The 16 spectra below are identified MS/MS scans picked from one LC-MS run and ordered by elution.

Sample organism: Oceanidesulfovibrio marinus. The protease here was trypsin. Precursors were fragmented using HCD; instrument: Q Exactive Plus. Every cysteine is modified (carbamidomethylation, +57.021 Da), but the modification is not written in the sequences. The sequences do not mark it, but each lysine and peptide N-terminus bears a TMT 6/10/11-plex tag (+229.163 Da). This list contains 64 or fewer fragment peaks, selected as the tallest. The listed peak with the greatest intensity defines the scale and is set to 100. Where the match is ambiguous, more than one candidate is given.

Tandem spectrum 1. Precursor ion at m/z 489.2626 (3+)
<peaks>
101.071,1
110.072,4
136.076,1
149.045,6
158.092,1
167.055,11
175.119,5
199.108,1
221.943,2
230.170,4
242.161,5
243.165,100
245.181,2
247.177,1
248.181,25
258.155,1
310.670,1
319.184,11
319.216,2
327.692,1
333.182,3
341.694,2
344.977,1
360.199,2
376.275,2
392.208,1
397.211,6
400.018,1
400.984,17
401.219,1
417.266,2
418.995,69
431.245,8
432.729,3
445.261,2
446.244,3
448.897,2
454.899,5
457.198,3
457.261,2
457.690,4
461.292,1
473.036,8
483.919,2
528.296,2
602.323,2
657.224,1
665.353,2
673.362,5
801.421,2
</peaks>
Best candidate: SNPHQAIEGGAR
Probability correct: 90%
Chemical formula: C58[13C]4H101N20[15N]O20; Backbone bonds with an ion: 7 of 11
Fragment matches: y1 +R = 175.119 | y4 +GGA = 360.199 | y6 +IE = 602.323 | y7 +A = 673.362 | y8 +Q = 801.421 | b2 +SN = 431.245 | b3 +P = 528.296 | b4 +H = 665.353 | b4(2+) = 333.182 | b5(2+) +Q = 397.211 | b6(2+) +A = 432.729 | y1-NH3 = 158.092 | y8-H2O(2+) = 392.208 | immonium Q = 101.071 | immonium H = 110.072 | tag ion = 230.170

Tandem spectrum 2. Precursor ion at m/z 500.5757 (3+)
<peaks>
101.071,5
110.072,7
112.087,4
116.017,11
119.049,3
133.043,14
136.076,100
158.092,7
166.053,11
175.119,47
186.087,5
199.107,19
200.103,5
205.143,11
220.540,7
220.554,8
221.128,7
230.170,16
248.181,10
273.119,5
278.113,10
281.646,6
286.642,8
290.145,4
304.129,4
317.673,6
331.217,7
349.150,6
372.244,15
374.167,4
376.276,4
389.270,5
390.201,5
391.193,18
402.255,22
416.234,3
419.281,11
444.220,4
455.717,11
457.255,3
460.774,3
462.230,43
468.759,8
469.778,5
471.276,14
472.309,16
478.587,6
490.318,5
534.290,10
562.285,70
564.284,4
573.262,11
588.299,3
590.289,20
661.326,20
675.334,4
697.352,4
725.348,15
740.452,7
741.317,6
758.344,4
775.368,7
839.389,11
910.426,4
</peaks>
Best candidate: TACYNAQATDR
Probability correct: 99%
Chemical formula: C58[13C]4H99N18[15N]O22S; Backbone bonds with an ion: 10 of 10
Fragment matches: y1 +R = 175.119 | y2 +D = 290.145 | y3 +T = 391.193 | y4 +A = 462.230 | y5 +Q = 590.289 | y6 +A = 661.326 | y7 +N = 775.368 | b1 +T = 331.217 | b2 +A = 402.255 | b3 +C = 562.285 | b4 +Y = 725.348 | b5 +N = 839.389 | b6 +A = 910.426 | y1-NH3 = 158.092 | y2-NH3 = 273.119 | y3-NH3 = 374.167 | y4-H2O = 444.220 | y5-NH3 = 573.262 | y5-H2O(2+) = 286.642 | y7-NH3 = 758.344 | a3 = 534.290 | a4 = 697.352 | int NA = 186.087 | int AQ = 200.103 | int YN = 278.113 | int YNA = 349.150 | immonium Q = 101.071 | immonium R-NH3 = 112.087 | immonium C(cam) = 133.043 | immonium Y = 136.076 | tag ion = 230.170

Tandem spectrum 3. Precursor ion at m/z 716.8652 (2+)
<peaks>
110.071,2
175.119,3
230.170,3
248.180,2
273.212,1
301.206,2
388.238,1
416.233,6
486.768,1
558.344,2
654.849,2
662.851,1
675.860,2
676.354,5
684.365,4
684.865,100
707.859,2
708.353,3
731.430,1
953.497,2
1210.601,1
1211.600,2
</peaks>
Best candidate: ADM(ox)IVMGTHGR
Probability correct: 90%
Chemical formula: C56[13C]4H102N17[15N]O18S2; Backbone bonds with an ion: 4 of 10
Fragment matches: y1 +R = 175.119 | b1 +A = 301.206 | b2 +D = 416.233 | b4 +M(ox)I = 676.354 | y9-CH4SO = 953.497 | a1 = 273.212 | a2 = 388.238 | parent-CH4SO(2+) = 684.865 | parent-H2O(2+) = 707.859 | parent-NH3(2+) = 708.353 | immonium H = 110.071 | tag ion = 230.170

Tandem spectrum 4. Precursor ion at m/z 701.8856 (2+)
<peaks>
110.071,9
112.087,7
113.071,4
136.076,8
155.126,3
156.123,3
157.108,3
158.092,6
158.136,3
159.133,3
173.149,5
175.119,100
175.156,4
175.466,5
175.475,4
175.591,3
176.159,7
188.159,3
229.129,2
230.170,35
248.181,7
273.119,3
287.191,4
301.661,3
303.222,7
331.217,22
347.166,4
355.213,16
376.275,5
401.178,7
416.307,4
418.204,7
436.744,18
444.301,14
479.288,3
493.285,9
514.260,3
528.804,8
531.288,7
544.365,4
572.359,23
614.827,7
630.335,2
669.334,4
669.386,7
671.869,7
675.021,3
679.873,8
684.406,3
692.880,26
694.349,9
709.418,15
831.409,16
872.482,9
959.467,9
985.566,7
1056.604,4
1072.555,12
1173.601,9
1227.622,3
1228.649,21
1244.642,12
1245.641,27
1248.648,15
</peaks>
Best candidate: TLQHYLAGDR
Probability correct: 99%
Chemical formula: C59[13C]4H100N17[15N]O18; Backbone bonds with an ion: 8 of 9
Fragment matches: y1 +R = 175.119 | y3 +GD = 347.166 | y4 +A = 418.204 | y5 +L = 531.288 | y6 +Y = 694.349 | y7 +H = 831.409 | y8 +Q = 959.467 | y9 +L = 1072.555 | b1 +T = 331.217 | b2 +L = 444.301 | b3 +Q = 572.359 | b4 +H = 709.418 | b5 +Y = 872.482 | b5(2+) = 436.744 | b6 +L = 985.566 | b6(2+) = 493.285 | b7 +A = 1056.604 | b7(2+) = 528.804 | b9 +GD = 1228.649 | b9(2+) = 614.827 | y1-H2O = 157.108 | y1-NH3 = 158.092 | y2-NH3 = 273.119 | y4-NH3 = 401.178 | y5-NH3 = 514.260 | a1 = 303.222 | a2 = 416.307 | a3 = 544.365 | parent-H2O(2+) = 692.880 | immonium H = 110.071 | immonium R-NH3 = 112.087 | immonium Y = 136.076 | tag ion = 230.170

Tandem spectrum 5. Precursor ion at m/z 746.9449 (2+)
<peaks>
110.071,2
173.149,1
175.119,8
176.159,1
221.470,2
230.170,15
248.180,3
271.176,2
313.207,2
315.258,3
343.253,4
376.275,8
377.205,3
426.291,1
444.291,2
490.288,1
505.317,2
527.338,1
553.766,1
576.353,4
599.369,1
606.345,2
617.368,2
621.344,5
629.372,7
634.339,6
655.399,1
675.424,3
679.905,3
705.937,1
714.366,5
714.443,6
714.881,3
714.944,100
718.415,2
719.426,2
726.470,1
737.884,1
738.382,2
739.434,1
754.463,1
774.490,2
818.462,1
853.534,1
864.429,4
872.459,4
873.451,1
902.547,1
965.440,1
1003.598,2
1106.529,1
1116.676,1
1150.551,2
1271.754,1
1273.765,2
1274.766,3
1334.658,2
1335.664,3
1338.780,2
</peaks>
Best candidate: M(ox)LTQVVAEK
Probability correct: 90%
Chemical formula: C60[13C]8H119N13[15N]2O19S; Backbone bonds with an ion: 8 of 8
Fragment matches: y1 +K = 376.275 | y2 +E = 505.317 | y3 +A = 576.353 | y4 +V = 675.424 | y5 +V = 774.490 | y6 +Q = 902.547 | y7 +T = 1003.598 | y8 +L = 1116.676 | b1 +M(ox) = 377.205 | b2 +L = 490.288 | b5 +TQV = 818.462 | b2-CH4SO = 426.291 | b3-CH4SO = 527.338 | b4-CH4SO = 655.399 | b5-CH4SO = 754.463 | b6-CH4SO = 853.534 | parent-CH4SO(2+) = 714.944 | tag ion = 230.170
Probable second peptide in the scan: LYDQDANGVLR (2+, m/z 746.90): y1 = 175.119 | y4 = 444.291 | b3 = 621.344 | y6 = 629.372 | b5 = 864.429 | y8 = 872.459 | b8 = 1106.529 | y10 = 1150.551

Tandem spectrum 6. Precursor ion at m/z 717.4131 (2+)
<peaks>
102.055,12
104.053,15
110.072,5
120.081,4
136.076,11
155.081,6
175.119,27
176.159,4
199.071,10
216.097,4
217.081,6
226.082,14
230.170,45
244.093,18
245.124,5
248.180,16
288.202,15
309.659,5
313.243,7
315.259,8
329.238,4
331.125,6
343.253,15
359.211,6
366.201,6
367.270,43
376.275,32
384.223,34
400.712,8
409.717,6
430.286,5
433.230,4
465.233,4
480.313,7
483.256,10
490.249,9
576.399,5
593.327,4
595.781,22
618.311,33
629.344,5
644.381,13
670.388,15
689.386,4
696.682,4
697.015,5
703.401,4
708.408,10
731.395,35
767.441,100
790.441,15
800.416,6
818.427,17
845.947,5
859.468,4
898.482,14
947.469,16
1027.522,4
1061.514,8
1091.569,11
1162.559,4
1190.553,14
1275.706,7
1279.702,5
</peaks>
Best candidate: ISVDTNLSLSR
Probability correct: 90%
Chemical formula: C58[13C]4H109N16[15N]O21; Backbone bonds with an ion: 5 of 10
Fragment matches: y1 +R = 175.119 | y7 = 790.441 | y10 +SVD = 1091.569 | b1 +I = 343.253 | b2 +S = 430.286 | b4 +VD = 644.381 | b6 +TN = 859.468 | y2-NH3 = 245.124 | a1 = 315.259 | parent-H2O(2+) = 708.408 | tag ion = 230.170

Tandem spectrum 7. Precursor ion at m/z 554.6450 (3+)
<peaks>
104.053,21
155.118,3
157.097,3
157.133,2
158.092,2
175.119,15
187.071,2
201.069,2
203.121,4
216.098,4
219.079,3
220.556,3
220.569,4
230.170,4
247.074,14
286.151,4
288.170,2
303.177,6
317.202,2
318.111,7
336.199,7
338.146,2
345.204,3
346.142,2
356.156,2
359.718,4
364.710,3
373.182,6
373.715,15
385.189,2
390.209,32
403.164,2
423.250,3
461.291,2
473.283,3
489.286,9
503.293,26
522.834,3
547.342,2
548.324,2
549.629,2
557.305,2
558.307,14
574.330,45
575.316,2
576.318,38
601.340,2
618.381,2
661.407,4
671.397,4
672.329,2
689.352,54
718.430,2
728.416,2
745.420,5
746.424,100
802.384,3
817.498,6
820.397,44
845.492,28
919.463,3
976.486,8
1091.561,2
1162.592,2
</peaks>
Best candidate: FVAANTDIQALNR
Probability correct: 90%
Chemical formula: C70[13C]4H121N20[15N]O22; Backbone bonds with an ion: 5 of 12
Fragment matches: y1 +R = 175.119 | y4 +ALN = 473.283 | y5 +Q = 601.340 | b3 +FVA = 547.342 | b4 +A = 618.381 | y1-NH3 = 158.092 | tag ion = 230.170
Probable second peptide in the scan: STASLGVMDAISQR (3+, m/z 555.63): y2 = 303.177 | y3 = 390.209 | b3 = 489.286 | y4 = 503.293 | y5 = 574.330 | b4 = 576.318 | y6 = 689.352 | b6 = 746.424 | y7 = 820.397 | b7 = 845.492 | y8 = 919.463 | y9 = 976.486 | b9 = 1091.561 | b10 = 1162.592

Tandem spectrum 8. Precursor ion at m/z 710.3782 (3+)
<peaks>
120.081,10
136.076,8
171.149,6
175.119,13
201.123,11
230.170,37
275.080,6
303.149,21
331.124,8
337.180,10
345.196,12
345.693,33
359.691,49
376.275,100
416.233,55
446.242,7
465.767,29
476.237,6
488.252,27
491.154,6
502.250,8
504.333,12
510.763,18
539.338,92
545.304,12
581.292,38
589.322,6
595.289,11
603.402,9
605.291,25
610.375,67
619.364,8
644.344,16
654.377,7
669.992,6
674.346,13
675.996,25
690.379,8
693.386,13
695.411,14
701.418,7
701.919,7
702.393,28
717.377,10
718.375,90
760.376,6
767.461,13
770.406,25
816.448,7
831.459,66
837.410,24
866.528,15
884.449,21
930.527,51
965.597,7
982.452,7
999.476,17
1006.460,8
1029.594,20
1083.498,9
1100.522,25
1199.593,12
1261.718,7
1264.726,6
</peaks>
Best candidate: GM(ox)GNILVVTDNCAYK
Probability correct: 99%
Chemical formula: C86[13C]8H155N21[15N]2O28S2; Backbone bonds with an ion: 11 of 14
Fragment matches: y1 +K = 376.275 | y2 +Y = 539.338 | y3 +A = 610.375 | y4 +C = 770.406 | y5 +N = 884.449 | y6 +D = 999.476 | y7 +T = 1100.522 | y8 +V = 1199.593 | b4 = 605.291 | b5 +I = 718.375 | b6 +L = 831.459 | b7 +V = 930.527 | b8 +V = 1029.594 | y6-NH3 = 982.452 | y7-NH3 = 1083.498 | b5-CH4SO = 654.377 | b6-CH4SO = 767.461 | b7-CH4SO = 866.528 | b8-CH4SO = 965.597 | a5 = 690.379 | int VT = 201.123 | int NC = 275.080 | int TDN = 331.124 | int TDNC = 491.154 | immonium Y = 136.076 | tag ion = 230.170
Probable second peptide in the scan: DMLQVVQK (2+, m/z 709.93): b2 = 476.237 | y2 = 504.333 | b3 = 589.322 | y3 = 603.402 | b4 = 717.377 | b5 = 816.448

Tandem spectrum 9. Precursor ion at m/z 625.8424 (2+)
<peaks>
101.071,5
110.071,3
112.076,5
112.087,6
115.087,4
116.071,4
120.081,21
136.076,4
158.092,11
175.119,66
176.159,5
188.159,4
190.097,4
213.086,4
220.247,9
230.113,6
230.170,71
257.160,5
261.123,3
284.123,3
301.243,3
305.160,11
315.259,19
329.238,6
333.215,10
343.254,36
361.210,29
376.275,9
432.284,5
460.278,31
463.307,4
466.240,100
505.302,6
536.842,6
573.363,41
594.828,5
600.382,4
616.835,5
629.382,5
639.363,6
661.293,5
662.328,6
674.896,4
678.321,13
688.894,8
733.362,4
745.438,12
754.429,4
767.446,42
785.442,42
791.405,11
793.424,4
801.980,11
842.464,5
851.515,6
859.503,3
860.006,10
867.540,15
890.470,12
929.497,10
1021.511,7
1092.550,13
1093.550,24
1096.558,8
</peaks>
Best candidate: MVLPDGSFR
Probability correct: 99%
Chemical formula: C53[13C]4H92N13[15N]O15S; Backbone bonds with an ion: 7 of 8
Fragment matches: y1 +R = 175.119 | y4 +GSF = 466.240 | y6 +PD = 678.321 | y7 +L = 791.405 | y8 +V = 890.470 | b1 +M = 361.210 | b2 +V = 460.278 | b3 +L = 573.363 | b5 +PD = 785.442 | b6 +G = 842.464 | b7 +S = 929.497 | y1-NH3 = 158.092 | y2-NH3 = 305.160 | y6-NH3 = 661.293 | a1 = 333.215 | a2 = 432.284 | parent-H2O(2+) = 616.835 | int PD = 213.086 | immonium R-NH3 = 112.087 | immonium F = 120.081 | tag ion = 230.170

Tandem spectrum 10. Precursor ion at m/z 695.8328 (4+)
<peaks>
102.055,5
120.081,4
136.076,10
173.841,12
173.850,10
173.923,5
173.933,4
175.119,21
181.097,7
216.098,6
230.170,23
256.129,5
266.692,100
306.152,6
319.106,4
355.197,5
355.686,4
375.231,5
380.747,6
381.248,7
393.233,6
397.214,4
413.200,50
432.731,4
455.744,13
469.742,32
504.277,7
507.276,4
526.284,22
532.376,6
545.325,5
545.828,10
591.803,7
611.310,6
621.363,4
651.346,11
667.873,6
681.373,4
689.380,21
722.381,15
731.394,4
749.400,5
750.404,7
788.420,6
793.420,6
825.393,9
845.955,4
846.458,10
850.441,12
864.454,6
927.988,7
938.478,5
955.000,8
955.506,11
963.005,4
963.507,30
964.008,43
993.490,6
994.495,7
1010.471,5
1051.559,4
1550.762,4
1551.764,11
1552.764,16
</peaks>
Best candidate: EHDVDILMVGGGM(ox)GNCGAAFETVR
Probability correct: 90%
Next best: EHDVDILM(ox)VGGGMGNCGAAFETVR (5%)
Chemical formula: C113[13C]4H187N32[15N]O39S3; Backbone bonds with an ion: 14 of 23
Fragment matches (top candidate): y1 +R = 175.119 | y3 +TV = 375.231 | y4 +E = 504.277 | y5 +F = 651.346 | y6 +A = 722.381 | y7 +A = 793.420 | y7(2+) = 397.214 | y8 +G = 850.441 | y9 +C = 1010.471 | b3(2+) +EHD = 306.152 | b4(2+) +V = 355.686 | b5 +D = 825.393 | b5(2+) = 413.200 | b6 +I = 938.478 | b6(2+) = 469.742 | b7 +L = 1051.559 | b7(2+) = 526.284 | b8(2+) +M = 591.803 | int M(ox)GN = 319.106 | immonium E = 102.055 | immonium F = 120.081 | tag ion = 230.170

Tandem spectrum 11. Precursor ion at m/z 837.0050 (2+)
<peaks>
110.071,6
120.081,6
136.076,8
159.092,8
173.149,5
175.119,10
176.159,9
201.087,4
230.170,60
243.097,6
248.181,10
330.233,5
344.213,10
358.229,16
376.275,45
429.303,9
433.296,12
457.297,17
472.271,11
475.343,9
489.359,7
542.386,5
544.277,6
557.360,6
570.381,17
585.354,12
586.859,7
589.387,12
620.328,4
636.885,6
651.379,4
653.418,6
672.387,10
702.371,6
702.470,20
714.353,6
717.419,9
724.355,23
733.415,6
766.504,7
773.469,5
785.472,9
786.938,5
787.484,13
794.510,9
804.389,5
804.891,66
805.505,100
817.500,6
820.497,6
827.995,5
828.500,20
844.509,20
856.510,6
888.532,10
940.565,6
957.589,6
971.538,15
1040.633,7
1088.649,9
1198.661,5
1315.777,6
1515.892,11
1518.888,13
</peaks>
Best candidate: QNLSIADLNVK
Probability correct: 99%
Chemical formula: C68[13C]8H131N17[15N]2O22; Backbone bonds with an ion: 10 of 10
Fragment matches: y1 +K = 376.275 | y2 +V = 475.343 | y3 +N = 589.387 | y4 +L = 702.470 | y5 +D = 817.500 | y6 +A = 888.532 | y8 +SI = 1088.649 | y10 +NL = 1315.777 | b1 +Q = 358.229 | b2 +N = 472.271 | b3 +L = 585.354 | b4 +S = 672.387 | b5 +I = 785.472 | b6 +A = 856.510 | b7 +D = 971.538 | b9 +LN = 1198.661 | a1 = 330.233 | a3 = 557.360 | parent-H2O(2+) = 827.995 | tag ion = 230.170

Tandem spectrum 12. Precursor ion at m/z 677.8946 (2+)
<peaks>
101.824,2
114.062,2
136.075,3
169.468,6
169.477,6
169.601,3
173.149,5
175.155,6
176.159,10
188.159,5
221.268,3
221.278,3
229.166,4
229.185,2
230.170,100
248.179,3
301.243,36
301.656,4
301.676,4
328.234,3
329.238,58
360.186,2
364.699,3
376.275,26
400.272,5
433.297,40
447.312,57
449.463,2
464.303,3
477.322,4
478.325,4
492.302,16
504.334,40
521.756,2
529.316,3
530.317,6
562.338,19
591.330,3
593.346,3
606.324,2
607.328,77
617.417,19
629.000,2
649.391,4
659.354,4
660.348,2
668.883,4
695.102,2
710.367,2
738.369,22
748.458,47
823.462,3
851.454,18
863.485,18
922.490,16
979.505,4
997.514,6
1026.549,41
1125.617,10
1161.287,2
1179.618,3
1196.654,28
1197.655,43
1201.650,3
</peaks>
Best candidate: VYDMLAGK
Probability correct: 99%
Chemical formula: C56[13C]8H105N11[15N]2O16S; Backbone bonds with an ion: 7 of 7
Fragment matches: y1 +K = 376.275 | y2 +G = 433.297 | y3 +A = 504.334 | y4 +L = 617.417 | y5 +M = 748.458 | y6 +D = 863.485 | y7 +Y = 1026.549 | b1 +V = 329.238 | b2 +Y = 492.302 | b3 +D = 607.328 | b4 +M = 738.369 | b5 +L = 851.454 | b6 +A = 922.490 | b7 +G = 979.505 | a1 = 301.243 | a2 = 464.303 | a5 = 823.462 | parent-H2O(2+) = 668.883 | immonium Y = 136.075 | tag ion = 230.170

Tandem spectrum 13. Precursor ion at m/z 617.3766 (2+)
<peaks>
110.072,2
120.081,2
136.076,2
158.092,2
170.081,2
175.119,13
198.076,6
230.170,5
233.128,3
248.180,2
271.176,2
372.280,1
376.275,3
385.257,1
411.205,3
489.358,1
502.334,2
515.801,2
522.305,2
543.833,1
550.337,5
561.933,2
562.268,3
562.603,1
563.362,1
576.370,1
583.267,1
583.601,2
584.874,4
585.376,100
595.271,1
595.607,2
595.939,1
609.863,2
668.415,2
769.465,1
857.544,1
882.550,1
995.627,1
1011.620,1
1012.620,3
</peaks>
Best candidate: M(ox)LLETILR
Probability correct: 90%
Chemical formula: C52[13C]4H101N12[15N]O15S; Backbone bonds with an ion: 3 of 7
Fragment matches: y1 +R = 175.119 | y4 +TIL = 502.334 | y7 +LLE = 857.544 | y1-NH3 = 158.092 | y2-NH3 = 271.176 | b4-CH4SO = 668.415 | b5-CH4SO = 769.465 | b6-CH4SO = 882.550 | parent-CH4SO(2+) = 585.376 | tag ion = 230.170

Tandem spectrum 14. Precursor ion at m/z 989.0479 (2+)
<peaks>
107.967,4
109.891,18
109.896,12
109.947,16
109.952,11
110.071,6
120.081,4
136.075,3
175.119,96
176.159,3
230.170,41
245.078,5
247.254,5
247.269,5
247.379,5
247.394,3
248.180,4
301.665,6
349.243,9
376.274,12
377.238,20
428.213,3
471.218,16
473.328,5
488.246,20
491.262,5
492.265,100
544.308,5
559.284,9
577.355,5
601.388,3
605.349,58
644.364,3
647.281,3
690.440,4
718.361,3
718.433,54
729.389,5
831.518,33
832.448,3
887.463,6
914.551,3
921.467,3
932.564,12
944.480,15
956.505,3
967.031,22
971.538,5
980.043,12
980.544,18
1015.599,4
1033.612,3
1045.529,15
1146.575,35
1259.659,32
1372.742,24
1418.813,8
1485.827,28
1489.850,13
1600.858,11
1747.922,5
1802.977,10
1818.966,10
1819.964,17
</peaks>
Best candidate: FDIIITTGGTGLAPTDR
Probability correct: 99%
Chemical formula: C85[13C]4H146N21[15N]O28; Backbone bonds with an ion: 12 of 16
Fragment matches: y1 +R = 175.119 | y4 +PTD = 488.246 | y5 +A = 559.284 | y7 +GL = 729.389 | y9 +GT = 887.463 | y10 +G = 944.480 | y11 +T = 1045.529 | y12 +T = 1146.575 | y13 +I = 1259.659 | y14 +I = 1372.742 | y15 +I = 1485.827 | y16 +D = 1600.858 | b1 +F = 377.238 | b2 +D = 492.265 | b3 +I = 605.349 | b4 +I = 718.433 | b5 +I = 831.518 | b6 +T = 932.564 | b7 +T = 1033.612 | b12 = 1418.813 | b13 +A = 1489.850 | b16 +PTD = 1802.977 | y4-NH3 = 471.218 | b6-H2O = 914.551 | b7-H2O = 1015.599 | a1 = 349.243 | a3 = 577.355 | a4 = 690.440 | parent-H2O(2+) = 980.043 | immonium F = 120.081 | tag ion = 230.170 | parent-H2O(2+) isotope = 980.544

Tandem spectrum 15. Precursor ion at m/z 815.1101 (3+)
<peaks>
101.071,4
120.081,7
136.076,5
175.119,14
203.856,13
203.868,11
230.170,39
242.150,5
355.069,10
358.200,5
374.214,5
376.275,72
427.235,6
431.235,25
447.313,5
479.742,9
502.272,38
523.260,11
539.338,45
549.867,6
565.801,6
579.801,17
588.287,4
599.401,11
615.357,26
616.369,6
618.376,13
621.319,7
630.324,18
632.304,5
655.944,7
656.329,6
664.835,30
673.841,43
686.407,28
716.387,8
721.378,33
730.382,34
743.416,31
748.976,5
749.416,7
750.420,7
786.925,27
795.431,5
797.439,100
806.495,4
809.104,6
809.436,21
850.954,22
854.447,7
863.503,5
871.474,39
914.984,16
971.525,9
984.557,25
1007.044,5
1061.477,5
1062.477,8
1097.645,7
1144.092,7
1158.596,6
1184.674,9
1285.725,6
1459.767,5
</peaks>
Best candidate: AREENESLTSLLQQLAGGAAR
Probability correct: 99%
Chemical formula: C99[13C]4H176N31[15N]O36; Backbone bonds with an ion: 14 of 20
Fragment matches: y1 +R = 175.119 | y4 +GAA = 374.214 | y5 +G = 431.235 | y6 +A = 502.272 | y7 +L = 615.357 | y8 +Q = 743.416 | y9 +Q = 871.474 | y10 +L = 984.557 | y11 +L = 1097.645 | y12 +S = 1184.674 | y13 +T = 1285.725 | b4(2+) = 358.200 | b6(2+) +NE = 479.742 | b7(2+) +S = 523.260 | b8 +L = 1158.596 | b8(2+) = 579.801 | b9(2+) +T = 630.324 | b10(2+) +S = 673.841 | b11 +L = 1459.767 | b11(2+) = 730.382 | b12(2+) +L = 786.925 | b13(2+) +Q = 850.954 | b14(2+) +Q = 914.984 | b15(2+) +L = 971.525 | b16(2+) +A = 1007.044 | y9-NH3 = 854.447 | b9-H2O(2+) = 621.319 | b10-H2O(2+) = 664.835 | b11-H2O(2+) = 721.378 | parent-H2O(3+) = 809.104 | parent-NH3(3+) = 809.436 | int LQ = 242.150 | immonium Q = 101.071 | tag ion = 230.170

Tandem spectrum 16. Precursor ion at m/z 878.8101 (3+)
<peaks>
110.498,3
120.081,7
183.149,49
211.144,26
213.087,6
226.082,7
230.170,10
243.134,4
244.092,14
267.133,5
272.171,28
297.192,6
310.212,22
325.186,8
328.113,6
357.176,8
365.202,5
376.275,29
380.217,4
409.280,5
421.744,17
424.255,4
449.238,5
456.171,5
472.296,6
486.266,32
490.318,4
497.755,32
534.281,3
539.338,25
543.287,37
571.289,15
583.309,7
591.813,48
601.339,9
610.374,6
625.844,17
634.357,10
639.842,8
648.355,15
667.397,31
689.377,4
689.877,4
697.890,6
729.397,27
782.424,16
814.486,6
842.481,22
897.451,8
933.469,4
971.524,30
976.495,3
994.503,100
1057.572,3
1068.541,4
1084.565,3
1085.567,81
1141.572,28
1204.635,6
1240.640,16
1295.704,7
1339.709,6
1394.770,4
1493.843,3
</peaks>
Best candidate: EIEQLENPIVVFPDDGAYK
Probability correct: 99%
Chemical formula: C115[13C]8H190N24[15N]2O37; Backbone bonds with an ion: 16 of 18
Fragment matches: y1 +K = 376.275 | y2 +Y = 539.338 | y3 +A = 610.374 | y4 +G = 667.397 | y5 +D = 782.424 | y6 +D = 897.451 | y7 +P = 994.503 | y7(2+) = 497.755 | y8 +F = 1141.572 | y8(2+) = 571.289 | y9 +V = 1240.640 | y10 +V = 1339.709 | b2 +EI = 472.296 | b3 +E = 601.339 | b4 +Q = 729.397 | b5 +L = 842.481 | b6 +E = 971.524 | b7 +N = 1085.567 | b9 +PI = 1295.704 | b10 +V = 1394.770 | b11 +V = 1493.843 | y7-H2O = 976.495 | b7-NH3 = 1068.541 | a5 = 814.486 | a7 = 1057.572 | int PI-CO = 183.149 | int PI = 211.144 | int PD = 213.087 | int EN-H2O = 226.082 | int IE = 243.134 | int EN = 244.092 | int PIV = 310.212 | int NPI = 325.186 | int PDD = 328.113 | int LEN = 357.176 | int PIVV = 409.280 | int NPIV = 424.255 | int PDDGA = 456.171 | immonium F = 120.081 | tag ion = 230.170